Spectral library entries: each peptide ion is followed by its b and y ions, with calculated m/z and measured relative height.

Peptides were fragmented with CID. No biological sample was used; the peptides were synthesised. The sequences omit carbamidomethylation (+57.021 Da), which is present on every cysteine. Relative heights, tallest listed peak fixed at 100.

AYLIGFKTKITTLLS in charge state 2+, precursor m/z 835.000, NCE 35
235.108 | 6 b2
332.218 | 3 y3
348.192 | 81 b3
397.234 | 3 b7^2
433.266 | 19 y4
438.774 | 6 y8^2
461.276 | 29 b4
502.821 | 19 y9^2
511.805 | 6 b9^2
518.297 | 19 b5
534.313 | 10 y5
568.347 | 10 b10^2
576.355 | 84 y10^2
604.866 | 10 y11^2
618.871 | 6 b11^2
647.397 | 13 y6
661.408 | 23 y12^2
665.366 | 48 b6
669.395 | 55 b12^2
717.950 | 26 y13^2
725.937 | 52 b13^2
775.492 | 26 y7
782.479 | 100 b14^2
793.461 | 10 b7
799.482 | 29 y14^2
876.540 | 26 y8
894.508 | 16 b8
1004.635 | 29 y9
1022.603 | 23 b9
1135.687 | 35 b10
1151.703 | 16 y10
1208.725 | 35 y11
1236.735 | 19 b11
1321.809 | 10 y12
1337.783 | 6 b12
1450.867 | 6 b13

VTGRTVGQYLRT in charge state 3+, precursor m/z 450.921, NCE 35
201.123 | 7 b2
276.167 | 2 y2
276.661 | 2 y4^2
307.685 | 2 b6^2
340.690 | 1 y5^2
369.201 | 2 y6^2
389.251 | 7 y3
400.225 | 5 b8^2
481.756 | 2 b9^2
552.314 | 12 y4
575.820 | 100 y10^2
614.362 | 3 b6
616.349 | 3 b11^2
626.344 | 68 y11^2
671.383 | 2 b7
680.373 | 1 y5
737.394 | 3 y6
799.442 | 2 b8

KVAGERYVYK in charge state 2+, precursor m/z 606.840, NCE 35
228.171 | 7 b2
310.176 | 20 y2
356.229 | 2 b4
402.722 | 4 b7^2
409.245 | 4 y3
452.256 | 8 b8^2
457.740 | 2 y7^2
485.272 | 13 b5
493.259 | 24 y8^2
533.788 | 42 b9^2
542.793 | 100 y9^2
572.308 | 5 y4
728.409 | 13 y5
804.436 | 4 b7
857.452 | 13 y6
903.505 | 32 b8
914.473 | 16 y7
985.510 | 61 y8
1066.568 | 34 b9
1084.579 | 29 y9

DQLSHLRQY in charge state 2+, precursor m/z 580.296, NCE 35
182.081 | 3 y1
244.093 | 51 b2
310.140 | 9 y2
357.177 | 20 b3
358.696 | 11 y5^2
402.212 | 11 y6^2
425.730 | 8 b7^2
444.209 | 19 b4
458.754 | 37 y7^2
466.241 | 59 y3
489.759 | 100 b8^2
522.783 | 86 y8^2
581.268 | 2 b5
694.352 | 38 b6
716.384 | 49 y5
803.416 | 99 y6
850.453 | 33 b7
916.500 | 37 y7
978.512 | 2 b8
1044.558 | 3 y8

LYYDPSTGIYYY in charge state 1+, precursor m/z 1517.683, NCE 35
555.245 | 2 b4
739.330 | 3 b6
779.361 | 4 y6
840.377 | 9 b7
897.399 | 23 b8
963.446 | 64 y8
1010.483 | 78 b9
1078.473 | 9 y9
1173.546 | 65 b10
1241.536 | 7 y10
1336.610 | 100 b11

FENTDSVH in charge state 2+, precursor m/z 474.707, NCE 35
156.077 | 4 y1
277.118 | 56 b2
342.177 | 7 y3
391.161 | 7 b3
401.172 | 1 y7^2
457.204 | 19 y4
492.209 | 3 b4
558.252 | 16 y5
607.236 | 4 b5
672.295 | 100 y6
793.336 | 1 b7
801.337 | 6 y7

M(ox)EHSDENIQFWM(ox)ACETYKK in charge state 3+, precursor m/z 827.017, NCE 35
414.144 | 12 b3
430.148 | 6 b7^2
438.271 | 6 y3
486.690 | 12 b8^2
523.736 | 6 y8^2
539.319 | 18 y4
550.719 | 6 b9^2
616.203 | 12 b5
616.776 | 18 y9^2
624.253 | 18 b10^2
668.361 | 12 y5
690.310 | 29 y10^2
717.293 | 18 b11^2
745.246 | 24 b6
754.339 | 29 y11^2
790.811 | 47 b12^2
810.881 | 18 y12^2
859.289 | 47 b7
867.903 | 12 y13^2
899.429 | 59 y7
932.424 | 24 y14^2
972.373 | 47 b8
989.937 | 29 y15^2
1021.390 | 6 b16^2
1033.453 | 100 y16^2
1046.464 | 53 y8
1100.431 | 41 b9
1101.983 | 59 y17^2
1102.922 | 41 b17^2
1166.504 | 12 y18^2
1232.544 | 47 y9
1247.500 | 41 b10
1379.612 | 29 y10
1433.579 | 12 b11
1507.671 | 6 y11

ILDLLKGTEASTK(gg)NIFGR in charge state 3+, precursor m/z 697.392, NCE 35
227.175 | 15 b2
232.140 | 17 y2
246.650 | 2 y4^2
342.202 | 29 b3
377.247 | 2 b7^2
379.209 | 59 y3
424.741 | 15 y6^2
427.771 | 14 b8^2
455.286 | 23 b4
475.264 | 26 y7^2
492.293 | 95 y4
518.780 | 30 y8^2
527.811 | 5 b10^2
554.299 | 33 y9^2
568.370 | 30 b5
571.327 | 8 b11^2
606.336 | 85 y5
618.820 | 11 y10^2
621.851 | 38 b12^2
669.344 | 77 y11^2
753.487 | 9 b7
761.902 | 68 y13^2
799.941 | 11 b14^2
818.444 | 53 y14^2
848.474 | 41 y6
854.535 | 14 b8
856.483 | 24 b15^2
874.986 | 38 y15^2
930.017 | 21 b16^2
932.500 | 100 y16^2
949.521 | 17 y7
958.528 | 17 b17^2
983.577 | 32 b9
989.042 | 44 y17^2
1036.553 | 20 y8
1054.614 | 26 b10
1107.591 | 3 y9
1141.646 | 11 b11
1236.633 | 2 y10
1242.694 | 5 b12
1394.702 | 3 y12

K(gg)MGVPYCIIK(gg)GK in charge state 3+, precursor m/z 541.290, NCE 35
187.596 | 2 b2^2
204.134 | 10 y2
265.641 | 2 b4^2
280.182 | 4 y4^2
314.168 | 7 b5^2
336.724 | 4 y5^2
374.186 | 5 b2
395.699 | 4 b6^2
416.739 | 21 y6^2
431.207 | 5 b3
446.272 | 26 y3
475.715 | 20 b7^2
498.271 | 17 y7^2
530.276 | 66 b4
532.257 | 100 b8^2
546.797 | 3 y8^2
559.356 | 47 y4
588.799 | 11 b9^2
596.331 | 7 y9^2
624.842 | 7 y10^2
627.328 | 7 b5
672.440 | 35 y5
690.362 | 16 y11^2
709.868 | 22 b10^2
738.379 | 9 b11^2
790.392 | 13 b6
832.471 | 12 y6
950.422 | 5 b7
995.534 | 2 y7
1063.506 | 3 b8
1176.590 | 1 b9

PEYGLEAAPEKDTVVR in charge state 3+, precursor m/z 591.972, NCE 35
227.103 | 10 b2
390.166 | 3 b3
472.264 | 17 y8^2
474.303 | 8 y4
507.783 | 3 y9^2
543.301 | 12 y10^2
560.271 | 3 b5
607.822 | 5 y11^2
650.806 | 2 b12^2
664.364 | 4 y12^2
689.314 | 5 b6
692.875 | 20 y13^2
717.425 | 3 y6
760.351 | 4 b7
774.407 | 100 y14^2
831.388 | 4 b8
838.928 | 23 y15^2
846.468 | 2 y7
943.521 | 10 y8
1085.595 | 1 y10

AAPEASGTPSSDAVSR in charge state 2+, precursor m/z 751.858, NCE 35
262.151 | 1 y2
440.214 | 4 b5
527.246 | 5 b6
584.267 | 3 b7
634.315 | 1 y6
680.821 | 100 y14^2
685.315 | 17 b8
721.348 | 1 y7
818.400 | 36 y8
919.448 | 6 y9
976.469 | 12 y10
1063.501 | 10 y11
1134.539 | 3 y12
1241.564 | 2 b14

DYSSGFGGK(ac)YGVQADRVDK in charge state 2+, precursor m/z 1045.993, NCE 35
361.208 | 1 y3
510.183 | 1 b5
517.309 | 14 y4
575.796 | 2 y10^2
632.336 | 5 y5
657.251 | 2 b6
689.360 | 1 y12^2
703.373 | 12 y6
714.273 | 1 b7
717.870 | 9 y13^2
771.294 | 1 b8
791.405 | 8 y14^2
819.915 | 14 y15^2
831.432 | 16 y7
863.431 | 18 y16^2
865.892 | 1 b16^2
906.947 | 22 y17^2
915.426 | 2 b17^2
930.500 | 5 y8
941.400 | 6 b9
972.940 | 4 b18^2
987.522 | 29 y9
988.479 | 100 y18^2
1104.463 | 5 b10
1150.585 | 26 y10
1161.485 | 2 b11
1260.553 | 6 b12
1320.691 | 6 y11
1377.712 | 11 y12
1388.612 | 2 b13
1434.734 | 21 y13
1459.649 | 3 b14
1574.676 | 4 b15
1581.802 | 3 y14
1638.823 | 4 y15
1725.855 | 2 y16
1730.777 | 2 b16
1812.887 | 1 y17
1829.845 | 4 b17
1944.872 | 5 b18